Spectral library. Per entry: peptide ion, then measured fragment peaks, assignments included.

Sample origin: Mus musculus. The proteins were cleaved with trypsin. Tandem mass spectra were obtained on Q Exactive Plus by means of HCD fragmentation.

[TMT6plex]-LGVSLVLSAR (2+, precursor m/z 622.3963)
108.044	52	?
109.076	333	?
120.081	203	?
133.043	100	?
136.075	67	?
158.092	138	y1-NH3
173.149	59	?
175.118	496	y1
186.152	54	?
188.159	70	?
201.101	68	?
230.169	999	whole tag
246.155	53	y2
248.180	174	?
283.070	163	?
315.258	181	a1
316.159	68	y3-NH3
322.034	65	?
331.216	63	?
343.253	158	b1
358.228	141	?
376.274	72	?
377.237	122	?
400.274	156	b2
443.316	73	?
471.312	253	?
471.348	54	a3
490.321	116	?
499.342	87	b3
586.374	194	b4
613.392	69	precursor-H2O^2
699.457	298	b5
745.453	94	y7
798.524	219	b6
901.543	220	y9
911.606	71	b7
1014.623	85	?
1085.660	77	?
1086.662	246	?
1087.664	281	?
Reliability: confident, 99%

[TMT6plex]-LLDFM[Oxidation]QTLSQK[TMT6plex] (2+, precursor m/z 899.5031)
110.071	80	?
120.081	134	imm F
136.075	350	?
145.049	107	?
175.118	129	?
224.102	62	?
230.169	999	whole tag
237.123	67	?
248.180	339	?
249.159	84	?
314.164	62	?
315.178	294	?
315.259	131	a1
343.253	309	b1
349.070	67	?
376.274	244	y1
416.752	67	?
456.337	139	b2
460.266	65	?
474.264	94	?
504.333	68	y2
559.320	89	?
559.819	160	?
571.363	416	b3
591.365	114	y3
596.344	60	?
601.340	62	?
609.842	93	?
651.360	115	?
660.866	137	?
690.435	102	a4
704.444	72	y4
718.430	91	b4
742.400	109	?
759.414	84	?
859.504	71	?
867.512	124	precursor-CH4SO^2
868.011	981	?
1164.664	105	?
1578.890	78	?
Reliability: probable, 90%